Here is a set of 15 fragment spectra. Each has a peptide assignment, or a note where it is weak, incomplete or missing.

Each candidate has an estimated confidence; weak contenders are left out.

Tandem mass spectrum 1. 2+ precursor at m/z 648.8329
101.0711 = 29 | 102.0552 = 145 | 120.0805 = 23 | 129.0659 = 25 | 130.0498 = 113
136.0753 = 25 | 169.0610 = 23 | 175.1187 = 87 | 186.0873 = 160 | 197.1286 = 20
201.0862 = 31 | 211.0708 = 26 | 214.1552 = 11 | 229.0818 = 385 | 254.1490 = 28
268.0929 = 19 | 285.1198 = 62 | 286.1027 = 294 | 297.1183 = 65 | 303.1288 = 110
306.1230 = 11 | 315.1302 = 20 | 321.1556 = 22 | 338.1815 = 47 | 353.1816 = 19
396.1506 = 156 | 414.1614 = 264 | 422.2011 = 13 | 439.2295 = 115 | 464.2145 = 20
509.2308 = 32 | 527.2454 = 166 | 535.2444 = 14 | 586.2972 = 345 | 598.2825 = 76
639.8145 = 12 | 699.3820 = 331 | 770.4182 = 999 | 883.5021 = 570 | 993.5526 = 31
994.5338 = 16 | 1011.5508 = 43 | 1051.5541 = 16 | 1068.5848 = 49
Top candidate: [Formyl]-AEGQIALFTYR, probability 80%
Identified fragments: 770.42 y6, 883.50 y7, 229.08 b2, 586.30 y4, 699.38 y5, 286.10 b3, 414.16 b4, 527.25 b5, 186.09 int. GQ, 396.15 b4-18, 102.06 immonium E, 439.23 y3, 175.12 y1, 598.28 b6, 297.12 int. EGQ-18, 1068.58 y9, 338.18 y2, 509.23 b5-18, 201.09 a2, 993.55 y8-18, 101.07 immonium Q, 211.07 b2-18, 136.08 immonium Y, 120.08 immonium F, 321.16 y2-17, 315.13 int. EGQ, 268.09 b3-18, 1051.55 y9-17, 994.53 y8-17, 422.20 y3-17

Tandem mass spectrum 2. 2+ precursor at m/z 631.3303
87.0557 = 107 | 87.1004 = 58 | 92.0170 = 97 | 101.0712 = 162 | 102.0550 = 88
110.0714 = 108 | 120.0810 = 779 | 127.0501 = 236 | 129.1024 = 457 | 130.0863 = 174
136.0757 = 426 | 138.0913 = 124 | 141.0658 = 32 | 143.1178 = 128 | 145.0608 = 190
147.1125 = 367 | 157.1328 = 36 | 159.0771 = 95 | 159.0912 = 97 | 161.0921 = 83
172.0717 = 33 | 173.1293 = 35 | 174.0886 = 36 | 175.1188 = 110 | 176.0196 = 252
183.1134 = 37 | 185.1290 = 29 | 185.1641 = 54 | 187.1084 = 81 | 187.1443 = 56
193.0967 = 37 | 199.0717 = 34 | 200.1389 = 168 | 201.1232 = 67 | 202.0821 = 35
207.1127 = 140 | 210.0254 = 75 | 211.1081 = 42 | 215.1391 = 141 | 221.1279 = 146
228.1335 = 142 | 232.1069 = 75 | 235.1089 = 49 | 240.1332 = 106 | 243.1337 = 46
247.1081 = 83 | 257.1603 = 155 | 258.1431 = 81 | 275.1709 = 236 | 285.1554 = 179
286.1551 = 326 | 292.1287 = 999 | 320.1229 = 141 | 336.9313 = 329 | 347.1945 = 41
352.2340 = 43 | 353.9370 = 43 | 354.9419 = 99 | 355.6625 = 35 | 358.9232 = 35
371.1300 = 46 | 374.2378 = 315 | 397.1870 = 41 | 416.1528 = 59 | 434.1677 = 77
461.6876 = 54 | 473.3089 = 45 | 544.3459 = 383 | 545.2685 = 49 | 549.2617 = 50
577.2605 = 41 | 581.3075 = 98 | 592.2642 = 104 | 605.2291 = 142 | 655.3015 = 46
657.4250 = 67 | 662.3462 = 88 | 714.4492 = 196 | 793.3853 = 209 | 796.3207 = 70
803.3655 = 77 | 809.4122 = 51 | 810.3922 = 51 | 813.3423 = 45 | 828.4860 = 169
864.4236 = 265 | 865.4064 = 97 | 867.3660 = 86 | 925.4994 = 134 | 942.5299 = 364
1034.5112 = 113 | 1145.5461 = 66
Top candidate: [Carbamidomethyl]-DFNNGIAVVQK, probability 55% or D[Carbamidomethyl]FNNGIAVVQK, probability 20%
Identified fragments (first sequence): 292.13 a2, 120.08 immonium F, 129.10 y1-18, 544.35 y5, 147.11 y1, 942.53 y9, 374.24 y3, 275.17 y2, 714.45 y7, 145.06 a1, 285.16 int. NGI, 130.09 y1-17, 828.49 y8, 101.07 immonium Q, 257.16 y2-18, 605.23 b5, 320.12 b2, 925.50 y9-17, 87.06 immonium N, 258.14 y2-17, 434.17 b3, 657.43 y6, 416.15 b3-18, 473.31 y4

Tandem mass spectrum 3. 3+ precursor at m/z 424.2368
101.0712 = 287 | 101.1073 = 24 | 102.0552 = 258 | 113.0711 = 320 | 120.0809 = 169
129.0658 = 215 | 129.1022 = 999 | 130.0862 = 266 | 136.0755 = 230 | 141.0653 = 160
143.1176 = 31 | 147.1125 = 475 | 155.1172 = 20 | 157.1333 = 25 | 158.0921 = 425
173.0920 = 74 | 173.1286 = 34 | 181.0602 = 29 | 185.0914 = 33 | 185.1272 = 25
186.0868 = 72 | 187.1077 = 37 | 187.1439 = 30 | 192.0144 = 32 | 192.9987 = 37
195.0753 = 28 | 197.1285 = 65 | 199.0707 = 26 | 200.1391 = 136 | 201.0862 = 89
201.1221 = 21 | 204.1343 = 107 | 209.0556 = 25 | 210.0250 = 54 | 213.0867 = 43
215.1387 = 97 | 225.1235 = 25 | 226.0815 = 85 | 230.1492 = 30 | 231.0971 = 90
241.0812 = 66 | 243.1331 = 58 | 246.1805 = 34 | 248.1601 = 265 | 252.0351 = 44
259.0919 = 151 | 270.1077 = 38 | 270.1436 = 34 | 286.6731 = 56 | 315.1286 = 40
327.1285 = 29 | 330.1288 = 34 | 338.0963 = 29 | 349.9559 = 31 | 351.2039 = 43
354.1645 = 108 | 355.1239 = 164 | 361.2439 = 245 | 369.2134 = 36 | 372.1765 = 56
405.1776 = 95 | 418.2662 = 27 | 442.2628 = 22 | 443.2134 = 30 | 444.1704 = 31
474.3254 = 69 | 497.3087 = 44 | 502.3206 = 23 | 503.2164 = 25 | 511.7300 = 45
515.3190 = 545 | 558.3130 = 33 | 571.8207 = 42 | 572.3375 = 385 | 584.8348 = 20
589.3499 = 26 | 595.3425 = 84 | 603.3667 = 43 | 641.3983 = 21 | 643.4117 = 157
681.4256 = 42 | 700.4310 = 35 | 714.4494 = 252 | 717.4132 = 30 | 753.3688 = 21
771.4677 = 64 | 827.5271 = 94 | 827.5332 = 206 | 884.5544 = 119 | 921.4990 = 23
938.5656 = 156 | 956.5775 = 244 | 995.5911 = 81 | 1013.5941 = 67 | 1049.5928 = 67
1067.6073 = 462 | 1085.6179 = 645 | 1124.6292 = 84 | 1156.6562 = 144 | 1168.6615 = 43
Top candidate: GAE[Carbamidomethyl]ELAKPATVK, probability 75% or [Carbamidomethyl]-GAEELAKPATVK, probability 5% or GAEE[Carbamidomethyl]LAKPATVK, probability 5%
From protein: Tetratricopeptide repeat-containing protein (SAMN05444388_1117, A0A1M5T6F1); Species: Flavobacterium johnsoniae
Identified fragments (first sequence): 129.10 y1-18, 515.32 y5, 147.11 y1, 101.07 a2, 130.09 y1-17, 102.06 immonium E, 714.45 y7, 956.58 y9, 129.07 b2, 827.53 y8, 643.41 y6, 938.57 y9-18, 1124.63 y10-18, 497.31 y5-18, 571.82 y10^2+, 315.13 b3, 369.21 int. PATV, 270.14 int. PAT, 246.18 y2, 444.17 b4, 418.27 y4, 101.11 immonium K, 442.26 int. ELAK, 201.12 y4-17^2+

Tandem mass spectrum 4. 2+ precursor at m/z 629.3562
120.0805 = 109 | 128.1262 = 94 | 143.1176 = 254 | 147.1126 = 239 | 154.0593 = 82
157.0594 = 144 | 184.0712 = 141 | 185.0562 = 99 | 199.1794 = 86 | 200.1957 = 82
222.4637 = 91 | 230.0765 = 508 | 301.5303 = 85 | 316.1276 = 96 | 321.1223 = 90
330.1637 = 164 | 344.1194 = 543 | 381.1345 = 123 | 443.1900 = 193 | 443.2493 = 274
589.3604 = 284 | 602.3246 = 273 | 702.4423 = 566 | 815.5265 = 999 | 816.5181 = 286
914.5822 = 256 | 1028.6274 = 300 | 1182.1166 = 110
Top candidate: N[Deamidated]NNVLLSELLK, probability 60% or NN[Deamidated]NVLLSELLK, probability 40%
From protein: GldB (gldB, Q9WWY2); Species: Flavobacterium johnsoniae
Identified fragments (first sequence): 815.53 y7, 702.44 y6, 344.12 b3, 230.08 b2, 1028.63 y9, 589.36 y5, 443.25 int. LLSE, 914.58 y8, 147.11 y1, 443.19 b4, 330.16 int. LSE, 316.13 a3

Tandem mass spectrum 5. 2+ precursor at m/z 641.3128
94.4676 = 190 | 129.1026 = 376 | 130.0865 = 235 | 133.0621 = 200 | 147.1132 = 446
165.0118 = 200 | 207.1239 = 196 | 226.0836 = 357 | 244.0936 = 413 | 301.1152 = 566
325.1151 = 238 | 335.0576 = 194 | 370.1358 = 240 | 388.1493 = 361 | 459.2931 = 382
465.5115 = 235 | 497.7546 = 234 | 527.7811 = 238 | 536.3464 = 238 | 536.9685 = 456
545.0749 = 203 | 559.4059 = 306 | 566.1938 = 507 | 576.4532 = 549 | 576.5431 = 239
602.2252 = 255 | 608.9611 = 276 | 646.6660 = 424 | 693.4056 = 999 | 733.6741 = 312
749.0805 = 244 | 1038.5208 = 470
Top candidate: [Formyl]-SQGSSNPHNVVK, probability 90%
Modified residues: formylation on the N-terminus; Chemical formula: C52H84N18O20; Calculated monoisotopic mass: 1280.6109 Da; From protein: Small ribosomal subunit protein uS5 (rpsE, A0A1J7BX65); Species: Flavobacterium johnsoniae
Identified fragments: 693.41 y6, 301.12 b3, 147.11 y1, 244.09 b2, 459.29 y4, 129.10 y1-18, 388.15 b4, 226.08 b2-18, 370.14 b4-18, 130.09 y1-17

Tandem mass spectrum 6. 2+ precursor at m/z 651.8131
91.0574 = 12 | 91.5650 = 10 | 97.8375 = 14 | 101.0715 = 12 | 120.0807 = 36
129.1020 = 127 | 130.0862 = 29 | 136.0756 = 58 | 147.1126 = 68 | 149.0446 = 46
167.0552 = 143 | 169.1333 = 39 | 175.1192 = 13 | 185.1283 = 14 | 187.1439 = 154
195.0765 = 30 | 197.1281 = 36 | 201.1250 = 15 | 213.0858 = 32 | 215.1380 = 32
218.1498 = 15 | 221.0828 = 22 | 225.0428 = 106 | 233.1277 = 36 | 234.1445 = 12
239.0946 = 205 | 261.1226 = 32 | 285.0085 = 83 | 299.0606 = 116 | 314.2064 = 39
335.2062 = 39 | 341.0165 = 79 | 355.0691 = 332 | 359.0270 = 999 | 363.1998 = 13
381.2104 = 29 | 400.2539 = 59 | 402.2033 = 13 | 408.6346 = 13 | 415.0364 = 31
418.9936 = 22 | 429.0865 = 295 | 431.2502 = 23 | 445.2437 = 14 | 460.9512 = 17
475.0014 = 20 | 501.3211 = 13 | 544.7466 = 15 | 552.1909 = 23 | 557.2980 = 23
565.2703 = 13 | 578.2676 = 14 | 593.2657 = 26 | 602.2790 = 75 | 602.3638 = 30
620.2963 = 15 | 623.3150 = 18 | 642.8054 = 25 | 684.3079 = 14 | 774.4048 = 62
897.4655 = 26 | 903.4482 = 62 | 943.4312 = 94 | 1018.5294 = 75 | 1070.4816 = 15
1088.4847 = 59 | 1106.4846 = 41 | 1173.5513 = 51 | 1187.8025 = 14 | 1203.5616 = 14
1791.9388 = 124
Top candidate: VPYSTATGYT[Formyl]SK, probability 15% or VPYSTAT[Formyl]GYTSK, probability 10% or VPYS[Formyl]TATGYTSK, probability 5%
Identified fragments (first sequence): 129.10 y1-18, 943.43 y9, 602.28 y11^2+, 147.11 y1, 1088.48 y10-18, 136.08 immonium Y, 1106.48 y10, 169.13 a2, 197.13 b2, 130.09 y1-17, 593.27 y11-18^2+, 642.81 precursor-18^2+, 544.75 y10-18^2+, 1203.56 y11, 234.14 y2

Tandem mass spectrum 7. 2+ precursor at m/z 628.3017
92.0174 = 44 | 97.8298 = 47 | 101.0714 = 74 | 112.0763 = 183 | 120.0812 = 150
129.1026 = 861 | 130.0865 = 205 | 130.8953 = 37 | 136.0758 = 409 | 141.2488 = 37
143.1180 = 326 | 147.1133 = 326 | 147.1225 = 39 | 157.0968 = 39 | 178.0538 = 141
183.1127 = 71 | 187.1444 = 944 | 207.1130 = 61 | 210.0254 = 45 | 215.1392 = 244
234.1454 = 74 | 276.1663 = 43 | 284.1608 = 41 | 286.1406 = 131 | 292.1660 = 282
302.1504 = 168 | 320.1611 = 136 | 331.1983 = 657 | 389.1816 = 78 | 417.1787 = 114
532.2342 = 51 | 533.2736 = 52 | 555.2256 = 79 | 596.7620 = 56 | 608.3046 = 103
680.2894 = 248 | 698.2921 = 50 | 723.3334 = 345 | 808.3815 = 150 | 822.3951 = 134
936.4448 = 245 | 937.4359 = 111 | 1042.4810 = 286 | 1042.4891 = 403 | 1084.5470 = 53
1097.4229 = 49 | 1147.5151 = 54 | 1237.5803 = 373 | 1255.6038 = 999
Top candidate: [Formyl]-KYNVDNYPSK, probability 50% or K[Formyl]YNVDNYPSK, probability 35%
Identified fragments (first sequence): 1255.60 precursor, 129.10 a1, 331.20 y3, 136.08 immonium Y, 723.33 y6, 147.11 y1, 292.17 a2, 936.44 y8, 130.09 y1-17, 302.15 b2-18, 320.16 b2, 822.40 y7, 417.18 b3-17, 608.30 y5, 234.15 y2, 533.27 b4, 157.10 b1

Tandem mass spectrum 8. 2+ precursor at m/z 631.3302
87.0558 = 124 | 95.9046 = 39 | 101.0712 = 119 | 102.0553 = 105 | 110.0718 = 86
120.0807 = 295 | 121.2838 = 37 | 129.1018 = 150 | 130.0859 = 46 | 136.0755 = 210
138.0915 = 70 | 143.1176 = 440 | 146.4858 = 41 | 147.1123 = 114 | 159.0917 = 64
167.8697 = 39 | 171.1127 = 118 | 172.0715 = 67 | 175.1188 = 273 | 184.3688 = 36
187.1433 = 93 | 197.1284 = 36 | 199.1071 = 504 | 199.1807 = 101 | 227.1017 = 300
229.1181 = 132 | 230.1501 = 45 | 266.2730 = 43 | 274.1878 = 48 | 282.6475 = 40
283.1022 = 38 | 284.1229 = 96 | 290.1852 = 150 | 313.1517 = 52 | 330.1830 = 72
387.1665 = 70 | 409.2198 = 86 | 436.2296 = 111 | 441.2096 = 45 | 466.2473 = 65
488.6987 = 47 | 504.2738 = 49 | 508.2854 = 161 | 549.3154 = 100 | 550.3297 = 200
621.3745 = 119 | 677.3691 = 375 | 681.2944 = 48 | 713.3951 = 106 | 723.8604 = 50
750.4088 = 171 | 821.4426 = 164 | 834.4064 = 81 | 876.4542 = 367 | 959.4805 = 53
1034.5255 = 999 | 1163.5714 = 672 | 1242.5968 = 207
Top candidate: [Formyl]-IGNQAEIVYAR, probability 85%
Modified residues: formylation on the N-terminus; Chemical formula: C55H88N16O18; Calculated monoisotopic mass: 1260.6463 Da; From protein: Glycosyl hydrolase (BKM63_15300, A0A1J7BQV5); Species: Flavobacterium johnsoniae
Identified fragments: 199.11 b2, 175.12 y1, 136.08 immonium Y, 750.41 y6, 821.44 y7, 508.29 y4, 87.06 immonium N, 621.37 y5, 101.07 immonium Q, 171.11 a2, 102.06 immonium E, 409.22 y3, 466.25 y8-18^2+, 313.15 b3, 441.21 b4

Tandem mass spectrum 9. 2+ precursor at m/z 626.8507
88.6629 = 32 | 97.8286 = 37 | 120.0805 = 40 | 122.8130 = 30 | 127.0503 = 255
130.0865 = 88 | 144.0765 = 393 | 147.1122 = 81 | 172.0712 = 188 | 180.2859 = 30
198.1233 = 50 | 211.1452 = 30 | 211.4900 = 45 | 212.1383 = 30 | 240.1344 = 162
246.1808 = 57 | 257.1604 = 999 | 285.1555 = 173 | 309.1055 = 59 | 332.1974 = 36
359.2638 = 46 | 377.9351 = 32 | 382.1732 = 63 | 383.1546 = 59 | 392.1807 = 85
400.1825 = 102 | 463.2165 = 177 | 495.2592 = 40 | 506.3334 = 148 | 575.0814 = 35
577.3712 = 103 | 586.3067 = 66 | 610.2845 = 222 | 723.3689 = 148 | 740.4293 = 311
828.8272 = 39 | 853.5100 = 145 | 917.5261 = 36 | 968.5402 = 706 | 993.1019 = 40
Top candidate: [Carbamidomethyl]-NIDIYAFLVK, probability 75%
Identified fragments: 257.16 a2, 968.54 y8, 144.08 a1, 740.43 y6, 172.07 b1, 463.22 int. DIYA, 285.16 b2, 506.33 y4, 853.51 y7, 577.37 y5, 400.18 b3, 130.09 y1-17, 392.18 int. DIY, 147.11 y1, 382.17 b3-18, 383.15 b3-17, 246.18 y2, 359.26 y3, 120.08 immonium F, 495.26 b4-18, 332.20 int. AFL

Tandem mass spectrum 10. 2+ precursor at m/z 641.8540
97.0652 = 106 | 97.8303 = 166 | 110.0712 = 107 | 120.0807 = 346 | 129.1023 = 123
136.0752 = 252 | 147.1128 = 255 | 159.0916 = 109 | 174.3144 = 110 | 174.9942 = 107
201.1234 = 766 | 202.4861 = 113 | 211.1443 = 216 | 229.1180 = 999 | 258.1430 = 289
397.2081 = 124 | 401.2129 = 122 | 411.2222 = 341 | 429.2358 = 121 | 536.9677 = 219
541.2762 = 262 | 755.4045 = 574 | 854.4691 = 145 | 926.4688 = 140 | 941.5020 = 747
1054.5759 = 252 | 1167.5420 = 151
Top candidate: DLLSVLTAAS[Formyl]HK, probability 80%
Identified fragments: 229.12 b2, 201.12 a2, 941.50 y9, 755.40 y7, 411.22 b4-18, 541.28 y5, 147.11 y1, 1054.58 y10, 854.47 y8, 129.10 y1-18, 429.24 b4, 110.07 immonium H

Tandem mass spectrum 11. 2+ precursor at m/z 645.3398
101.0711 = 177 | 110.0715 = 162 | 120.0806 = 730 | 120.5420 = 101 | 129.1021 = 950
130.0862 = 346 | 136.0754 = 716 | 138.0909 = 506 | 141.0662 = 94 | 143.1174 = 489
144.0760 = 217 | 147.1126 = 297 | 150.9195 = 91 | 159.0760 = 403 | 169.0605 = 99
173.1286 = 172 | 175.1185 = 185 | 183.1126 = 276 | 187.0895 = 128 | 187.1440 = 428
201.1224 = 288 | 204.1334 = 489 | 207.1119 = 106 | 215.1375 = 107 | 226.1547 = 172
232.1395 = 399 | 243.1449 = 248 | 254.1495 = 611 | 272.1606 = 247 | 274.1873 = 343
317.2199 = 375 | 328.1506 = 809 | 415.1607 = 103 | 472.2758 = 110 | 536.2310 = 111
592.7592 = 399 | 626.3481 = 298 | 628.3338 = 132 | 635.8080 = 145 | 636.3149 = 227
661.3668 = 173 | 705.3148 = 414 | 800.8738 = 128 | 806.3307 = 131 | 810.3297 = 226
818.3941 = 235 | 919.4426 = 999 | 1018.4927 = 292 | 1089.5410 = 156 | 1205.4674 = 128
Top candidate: ISAVTLS[Formyl]GSGDVR, probability 45% or ISAVTLSGS[Formyl]GDVR, probability 45%
From protein: Putative auto-transporter adhesin, head GIN domain (SAMN05444388_115106, A0A1M5V383); Species: Flavobacterium johnsoniae
Identified fragments (first sequence): 919.44 y9, 254.15 b3-18, 705.31 y7, 274.19 y2, 201.12 b2, 183.11 b2-18, 272.16 b3, 818.39 y8, 175.12 y1, 173.13 a2, 1089.54 y11, 472.28 b5

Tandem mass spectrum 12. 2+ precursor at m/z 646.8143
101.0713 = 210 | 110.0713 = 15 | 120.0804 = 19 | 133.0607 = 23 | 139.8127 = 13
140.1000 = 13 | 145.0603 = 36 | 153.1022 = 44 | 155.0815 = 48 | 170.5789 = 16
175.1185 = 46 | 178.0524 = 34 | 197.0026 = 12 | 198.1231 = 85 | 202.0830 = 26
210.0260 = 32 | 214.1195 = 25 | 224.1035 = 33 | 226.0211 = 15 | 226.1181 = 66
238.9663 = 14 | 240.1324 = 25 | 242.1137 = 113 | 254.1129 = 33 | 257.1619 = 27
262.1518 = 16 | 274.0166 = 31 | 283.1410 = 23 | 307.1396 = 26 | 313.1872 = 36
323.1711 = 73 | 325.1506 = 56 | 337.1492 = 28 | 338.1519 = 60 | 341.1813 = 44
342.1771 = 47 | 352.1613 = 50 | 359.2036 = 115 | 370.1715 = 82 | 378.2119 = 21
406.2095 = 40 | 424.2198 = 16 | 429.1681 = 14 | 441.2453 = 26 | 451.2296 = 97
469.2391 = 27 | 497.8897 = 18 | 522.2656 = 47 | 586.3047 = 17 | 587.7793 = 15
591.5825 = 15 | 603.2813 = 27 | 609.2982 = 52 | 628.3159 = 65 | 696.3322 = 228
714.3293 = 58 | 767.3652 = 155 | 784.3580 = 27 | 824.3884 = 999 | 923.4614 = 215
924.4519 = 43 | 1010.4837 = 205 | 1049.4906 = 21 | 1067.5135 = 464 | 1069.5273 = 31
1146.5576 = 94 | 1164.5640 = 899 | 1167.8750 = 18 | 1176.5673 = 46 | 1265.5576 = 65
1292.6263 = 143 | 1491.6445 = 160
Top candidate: [Carbamidomethyl]-APGSVGASSYPSR, probability 85%
Modified residues: carbamidomethylation on the N-terminus; Chemical formula: C54H85N17O20; Calculated monoisotopic mass: 1291.6157 Da; From protein: Large ribosomal subunit protein uL3 (rplC, A5FMY1); Species: Flavobacterium johnsoniae
Identified fragments: 824.39 y8, 1164.56 y12, 1067.51 y11, 696.33 y6, 923.46 y9, 101.07 a1, 1010.48 y10, 767.37 y7, 1292.63 precursor, 359.20 y3, 242.11 int. PGS, 451.23 b5-18, 1146.56 y12-18, 198.12 a2, 370.17 b4, 226.12 b2, 609.30 y5, 352.16 b4-18, 155.08 int. PG, 522.27 y4, 342.18 y3-17, 175.12 y1, 341.18 int. PGSV, 145.06 int. GS, 224.10 int. PGS-18, 469.24 b5, 441.25 a5, 283.14 b3, 1049.49 y11-18, 262.15 y2

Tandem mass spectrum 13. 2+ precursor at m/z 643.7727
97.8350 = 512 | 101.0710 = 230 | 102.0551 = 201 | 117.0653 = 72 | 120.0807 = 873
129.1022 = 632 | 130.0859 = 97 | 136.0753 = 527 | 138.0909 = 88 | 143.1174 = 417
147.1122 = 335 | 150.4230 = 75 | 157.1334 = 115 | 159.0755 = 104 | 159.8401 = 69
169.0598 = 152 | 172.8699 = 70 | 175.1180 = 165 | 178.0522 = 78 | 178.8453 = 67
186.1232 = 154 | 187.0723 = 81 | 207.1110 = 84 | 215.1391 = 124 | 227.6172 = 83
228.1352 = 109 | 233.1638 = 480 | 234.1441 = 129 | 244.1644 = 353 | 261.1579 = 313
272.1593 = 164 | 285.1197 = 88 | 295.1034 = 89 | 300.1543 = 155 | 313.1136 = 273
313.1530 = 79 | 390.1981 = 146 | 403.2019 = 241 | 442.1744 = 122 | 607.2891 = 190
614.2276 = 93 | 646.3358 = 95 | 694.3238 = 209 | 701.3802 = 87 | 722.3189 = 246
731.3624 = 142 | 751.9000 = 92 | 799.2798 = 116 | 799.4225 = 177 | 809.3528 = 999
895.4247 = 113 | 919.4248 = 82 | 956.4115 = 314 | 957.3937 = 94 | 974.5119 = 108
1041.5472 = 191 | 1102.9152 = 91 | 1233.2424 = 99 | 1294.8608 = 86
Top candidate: EGGSFS[Formyl]SGFGNGR, probability 45% or EGGSFSS[Formyl]GFGNGR, probability 45%
From protein: TonB-dependent Receptor Plug Domain (SAMN05444388_10978, A0A1M5S0F2); Species: Flavobacterium johnsoniae
Identified fragments (first sequence): 809.35 y8, 120.08 immonium F, 956.41 y9, 313.11 b4-18, 403.20 y4, 694.32 y7, 102.06 a1, 607.29 y6, 175.12 y1, 169.06 b2-18, 159.08 a2, 187.07 b2

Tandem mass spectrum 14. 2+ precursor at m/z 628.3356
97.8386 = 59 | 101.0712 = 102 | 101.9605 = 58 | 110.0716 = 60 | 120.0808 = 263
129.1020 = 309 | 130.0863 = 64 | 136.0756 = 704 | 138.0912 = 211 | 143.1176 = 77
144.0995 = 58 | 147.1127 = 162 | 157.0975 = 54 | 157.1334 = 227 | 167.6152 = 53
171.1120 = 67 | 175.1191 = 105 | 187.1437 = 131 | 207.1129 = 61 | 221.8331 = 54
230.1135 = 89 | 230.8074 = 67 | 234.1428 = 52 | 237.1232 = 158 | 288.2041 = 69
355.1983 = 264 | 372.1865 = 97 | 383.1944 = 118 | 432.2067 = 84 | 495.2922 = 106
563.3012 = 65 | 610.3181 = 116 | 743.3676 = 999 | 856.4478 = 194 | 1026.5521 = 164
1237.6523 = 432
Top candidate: QTGILPNS[Formyl]ELR, probability 85%
Modified residues: formylation on S8; Chemical formula: C53H90N16O19; Calculated monoisotopic mass: 1254.6568 Da; From protein: SusC-like TonB-dependent receptor (Fjoh_0403, A5FMY7); Species: Flavobacterium johnsoniae
Identified fragments: 743.37 y6, 856.45 y7, 1026.55 y9, 383.19 b4-17, 495.29 b5-18, 175.12 y1, 101.07 a1, 372.19 y6^2+, 230.11 b2, 288.20 y2

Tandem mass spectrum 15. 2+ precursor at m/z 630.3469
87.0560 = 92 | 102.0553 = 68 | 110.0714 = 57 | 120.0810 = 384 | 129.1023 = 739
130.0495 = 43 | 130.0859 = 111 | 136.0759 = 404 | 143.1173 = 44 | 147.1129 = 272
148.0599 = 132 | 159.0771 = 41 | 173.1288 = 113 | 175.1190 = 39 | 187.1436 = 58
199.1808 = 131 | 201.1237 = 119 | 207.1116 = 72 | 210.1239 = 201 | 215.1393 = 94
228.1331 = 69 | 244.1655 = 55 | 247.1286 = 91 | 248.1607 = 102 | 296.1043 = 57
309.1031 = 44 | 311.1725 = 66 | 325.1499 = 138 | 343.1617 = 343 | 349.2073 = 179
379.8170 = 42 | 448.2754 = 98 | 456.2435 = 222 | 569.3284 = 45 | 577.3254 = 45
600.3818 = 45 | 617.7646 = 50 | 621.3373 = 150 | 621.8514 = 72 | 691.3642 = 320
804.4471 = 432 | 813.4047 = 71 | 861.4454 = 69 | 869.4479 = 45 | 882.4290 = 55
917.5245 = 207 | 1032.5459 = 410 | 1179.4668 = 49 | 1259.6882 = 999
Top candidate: [Formyl]-AKDLLNEVTTK, probability 85%
Modified residues: formylation on the N-terminus; Chemical formula: C54H94N14O20; Calculated monoisotopic mass: 1258.6769 Da; From protein: Outer membrane lipoprotein-sorting protein (SAMN05444388_106153, A0A1M5Q2X5); Species: Flavobacterium johnsoniae
Identified fragments: 1259.69 precursor, 129.10 y1-18, 804.45 y7, 1032.55 y9, 343.16 b3, 691.36 y6, 147.11 y1, 456.24 b4, 917.52 y8, 210.12 b2-18, 349.21 y3, 621.34 precursor-18^2+, 325.15 b3-18, 201.12 int. VT, 173.13 int. VT-28, 130.09 y1-17, 248.16 y2, 448.28 y4, 87.06 immonium N, 228.13 b2, 102.06 immonium E, 569.33 b5, 577.33 y5

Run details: The sample material stems from Flavobacterium johnsoniae. Digested with trypsin. Measured on Q Exactive Plus. Multiply charged fragments may be listed at their singly charged m/z, since the data were charge-deconvoluted.